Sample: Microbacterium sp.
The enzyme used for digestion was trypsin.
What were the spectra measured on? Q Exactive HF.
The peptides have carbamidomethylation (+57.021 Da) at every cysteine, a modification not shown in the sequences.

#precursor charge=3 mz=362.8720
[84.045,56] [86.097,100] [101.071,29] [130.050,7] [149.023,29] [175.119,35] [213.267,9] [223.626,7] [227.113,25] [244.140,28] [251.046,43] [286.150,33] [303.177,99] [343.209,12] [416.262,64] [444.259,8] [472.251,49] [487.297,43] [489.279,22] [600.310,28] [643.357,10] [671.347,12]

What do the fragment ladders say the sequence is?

Charge 3+ and m/z 362.8720 put the neutral mass of the precursor at 1085.594 Da.

From a start of water plus a proton (19.018), the y ions read from the C-terminal end:
y1 175.119: +156.101 = R
y2 303.177: +128.058 = Q
y3 416.262: +113.085 = L/I
y4 487.297: +71.035 = A
Last y ion to MH+: 599.30 = an unresolved gap

b series from the N-terminal end, starting value H+ (1.007):
b2 244.140: +243.133 = possibly D + K, or R + S (order not shown)
b3 343.209: +99.069 = V
b4 472.251: +129.042 = E
b5 600.310: +128.059 = Q
b6 671.347: +71.037 = A
Remainder from the last b ion to MH+ minus water: 397.24 = an unresolved gap

Together the steps give (243.133 Da)VEQALQR, with each open stretch written as its mass. L is written for L/I.

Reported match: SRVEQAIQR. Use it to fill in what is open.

SR weighs 243.133, for the gap of 243.133.
Total: 1085.594 Da calculated, 1085.594 Da from the precursor.

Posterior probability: 0.99
Explained peaks:
86.097: immonium L/I
303.177: y2
416.262: y3
84.045: immonium E-H2O
472.251: b4
487.297: y4
175.119: y1
286.150: y2-NH3
101.071: immonium Q
600.310: b5
244.140: b2
227.113: b2-NH3
671.347: b6
343.209: b3
444.259: a4